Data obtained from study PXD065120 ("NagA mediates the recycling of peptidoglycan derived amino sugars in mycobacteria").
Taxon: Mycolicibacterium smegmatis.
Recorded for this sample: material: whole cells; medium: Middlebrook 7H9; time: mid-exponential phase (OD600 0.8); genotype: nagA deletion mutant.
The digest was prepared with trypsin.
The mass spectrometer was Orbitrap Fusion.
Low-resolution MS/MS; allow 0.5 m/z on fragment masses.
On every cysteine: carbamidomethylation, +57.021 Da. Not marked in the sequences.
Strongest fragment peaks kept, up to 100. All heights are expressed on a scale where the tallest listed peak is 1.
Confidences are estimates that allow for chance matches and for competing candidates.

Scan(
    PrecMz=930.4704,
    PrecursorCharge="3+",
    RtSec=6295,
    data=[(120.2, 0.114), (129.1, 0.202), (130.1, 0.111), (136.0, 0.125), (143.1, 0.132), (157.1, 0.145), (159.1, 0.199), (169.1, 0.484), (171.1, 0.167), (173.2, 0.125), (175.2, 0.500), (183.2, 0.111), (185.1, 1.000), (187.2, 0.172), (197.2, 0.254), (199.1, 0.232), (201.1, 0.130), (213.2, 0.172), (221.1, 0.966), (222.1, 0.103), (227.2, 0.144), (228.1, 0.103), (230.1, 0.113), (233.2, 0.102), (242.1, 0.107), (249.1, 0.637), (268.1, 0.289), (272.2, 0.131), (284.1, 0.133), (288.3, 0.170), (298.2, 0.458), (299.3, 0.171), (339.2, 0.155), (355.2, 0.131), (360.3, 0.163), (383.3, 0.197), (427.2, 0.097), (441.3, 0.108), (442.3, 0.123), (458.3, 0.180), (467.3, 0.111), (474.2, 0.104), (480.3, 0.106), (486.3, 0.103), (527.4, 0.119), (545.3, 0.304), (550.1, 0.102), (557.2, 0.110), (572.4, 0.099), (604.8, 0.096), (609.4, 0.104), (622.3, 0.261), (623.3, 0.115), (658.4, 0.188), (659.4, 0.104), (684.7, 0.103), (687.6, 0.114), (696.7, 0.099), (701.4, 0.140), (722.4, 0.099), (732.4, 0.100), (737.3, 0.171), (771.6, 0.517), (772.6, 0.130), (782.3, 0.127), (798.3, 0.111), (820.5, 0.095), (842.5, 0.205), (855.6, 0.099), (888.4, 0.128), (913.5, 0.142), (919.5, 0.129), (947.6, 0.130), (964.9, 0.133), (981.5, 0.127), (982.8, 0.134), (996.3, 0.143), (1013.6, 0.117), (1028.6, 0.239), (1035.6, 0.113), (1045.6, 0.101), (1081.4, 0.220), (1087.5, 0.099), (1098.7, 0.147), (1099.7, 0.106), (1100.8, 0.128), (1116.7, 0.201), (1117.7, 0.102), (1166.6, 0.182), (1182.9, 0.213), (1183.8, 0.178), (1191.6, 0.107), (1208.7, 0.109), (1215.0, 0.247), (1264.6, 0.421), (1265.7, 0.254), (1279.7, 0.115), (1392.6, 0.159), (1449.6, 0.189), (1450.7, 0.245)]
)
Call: TFIPVAAVTDM[+15.9949]LLHPGEPFDYNGLR - very strong, 99%
Chemical formula: C128H193N31O37S | Explained intensity: 27% | Bonds covered: 12 of 24 | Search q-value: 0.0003 | Organism: Mycolicibacterium smegmatis | Neutral mass: 2788.389 Da | Stretches of unproven order: T1-F2, I3-V5, T9-L13, P15-E17, P18-F19, Y21-G23
Peaks accounted for: 175.2 -> y1+ | 288.3 -> y2+ | 622.3 -> y5+ | 737.3 -> y6+ | 981.5 -> y8+ | 1264.6 -> y11+ | 701.4 -> y12++ | 996.3 -> y17++ | 1045.6 -> y18++ | 1081.4 -> y19++ | 1116.7 -> y20++ | 249.1 -> b2+ | 157.1 -> y1-H2O+ | 221.1 -> a2+ | 441.3 -> b4-H2O+ or y4-H2O+ | 120.2 -> imm(F) | 136.0 -> imm(Y) | 623.3 -> y5+ iso1 | 1265.7 -> y11+ iso1